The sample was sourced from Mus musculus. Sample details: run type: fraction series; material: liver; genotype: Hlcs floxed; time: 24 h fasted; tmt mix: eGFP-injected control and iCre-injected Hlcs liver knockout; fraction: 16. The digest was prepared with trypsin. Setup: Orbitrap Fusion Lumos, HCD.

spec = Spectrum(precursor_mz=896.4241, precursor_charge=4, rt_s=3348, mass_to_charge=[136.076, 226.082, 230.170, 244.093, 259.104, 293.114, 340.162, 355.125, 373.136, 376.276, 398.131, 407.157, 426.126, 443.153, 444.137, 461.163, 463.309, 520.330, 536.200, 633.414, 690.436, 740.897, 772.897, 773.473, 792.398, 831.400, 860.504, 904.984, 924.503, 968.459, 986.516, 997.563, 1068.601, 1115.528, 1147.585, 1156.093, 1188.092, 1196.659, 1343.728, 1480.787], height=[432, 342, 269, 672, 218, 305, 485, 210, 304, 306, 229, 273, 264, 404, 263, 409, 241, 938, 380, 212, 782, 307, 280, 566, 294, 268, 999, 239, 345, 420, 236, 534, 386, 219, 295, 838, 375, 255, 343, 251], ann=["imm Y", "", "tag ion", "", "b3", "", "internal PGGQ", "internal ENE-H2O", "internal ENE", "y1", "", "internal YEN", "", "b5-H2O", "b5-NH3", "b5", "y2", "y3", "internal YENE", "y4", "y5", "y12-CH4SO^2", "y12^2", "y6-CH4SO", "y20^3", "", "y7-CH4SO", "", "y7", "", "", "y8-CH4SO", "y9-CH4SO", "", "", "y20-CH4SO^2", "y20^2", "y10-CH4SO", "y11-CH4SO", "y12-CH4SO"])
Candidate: SGNSDVYENEIPGGQYTNLHFQAHSM[Oxidation]GLGSK[TMT6plex]
Reliability: 90%
Other candidates: none close
Formula: C151[13C]4H233N42[15N]O53S
Intensity explained: 77%
Bonds covered: 10 of 30